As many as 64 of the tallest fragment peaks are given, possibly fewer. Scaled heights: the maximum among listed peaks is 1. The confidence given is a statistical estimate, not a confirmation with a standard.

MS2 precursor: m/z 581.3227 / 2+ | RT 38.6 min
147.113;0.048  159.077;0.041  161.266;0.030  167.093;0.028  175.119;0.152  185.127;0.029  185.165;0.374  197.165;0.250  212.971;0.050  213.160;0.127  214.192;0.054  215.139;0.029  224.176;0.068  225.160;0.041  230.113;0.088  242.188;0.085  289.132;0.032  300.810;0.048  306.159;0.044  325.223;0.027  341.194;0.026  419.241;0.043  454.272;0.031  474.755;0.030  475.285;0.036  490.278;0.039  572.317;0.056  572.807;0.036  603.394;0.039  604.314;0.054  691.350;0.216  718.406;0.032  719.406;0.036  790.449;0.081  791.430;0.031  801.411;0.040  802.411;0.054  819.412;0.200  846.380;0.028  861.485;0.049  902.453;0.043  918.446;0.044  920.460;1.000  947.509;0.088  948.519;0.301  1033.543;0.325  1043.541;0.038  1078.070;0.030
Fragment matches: y1 (175.119), y2 (306.159), y3 (419.241), y4 (490.278), y5 (604.314), y6 (691.350), y7 (819.412), y8 (920.460), y9 (1033.543), b2 (242.188), y2-NH3 (289.132), y7-H2O (801.411), y8-H2O (902.453), b2-H2O (224.176), b2-NH3 (225.160), b3-H2O (325.223), b4-NH3 (454.272), a2 (214.192), precursor-H2O^2 (572.317), precursor-NH3^2 (572.807), internal AI (185.127), internal IT (215.139), internal TQ (230.113)
Top hit: KITQSNAIMR
Confidence in the match: very high
Modified residues: none
Formula: C48H88N16O15S
Calculated mass: 1160.6336 Da
Cleavages seen: 9 of 9
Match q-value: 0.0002
Neutral mass: 1160.631 Da

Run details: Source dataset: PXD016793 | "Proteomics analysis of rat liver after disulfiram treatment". Organism(s): Rattus norvegicus. The sample: strain: Sprague-Dawley; material: liver; treatment: none (standard diet alone); dose: 0 mg/kg body weight; medium: standard diet; time: 12 weeks. Proteins were subjected to digestion with trypsin. MS instrument: Q Exactive | fragmentation: HCD.